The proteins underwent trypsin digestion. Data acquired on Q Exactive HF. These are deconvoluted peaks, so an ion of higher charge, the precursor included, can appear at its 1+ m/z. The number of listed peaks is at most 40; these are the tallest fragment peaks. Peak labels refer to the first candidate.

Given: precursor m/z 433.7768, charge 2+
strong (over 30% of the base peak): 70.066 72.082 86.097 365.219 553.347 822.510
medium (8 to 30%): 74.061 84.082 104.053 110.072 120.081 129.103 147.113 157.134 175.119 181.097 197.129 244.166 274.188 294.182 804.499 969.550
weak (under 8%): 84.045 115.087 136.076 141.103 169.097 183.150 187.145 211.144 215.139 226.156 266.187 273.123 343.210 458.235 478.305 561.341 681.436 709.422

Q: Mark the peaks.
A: y1 = 175.12, y3 = 343.21, y5 = 553.35, b2 = 215.14, b2-18 = 197.13, a2 = 187.15, int PA-28 = 141.10, int PA = 169.10, int PL-28 = 183.15, int PL = 211.14, imm(P) = 70.07, imm(V) = 72.08, imm(T) = 74.06, imm(L/I) = 86.10

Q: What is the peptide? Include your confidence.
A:
  LTVPLPAR	0.95

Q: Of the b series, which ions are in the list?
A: b2.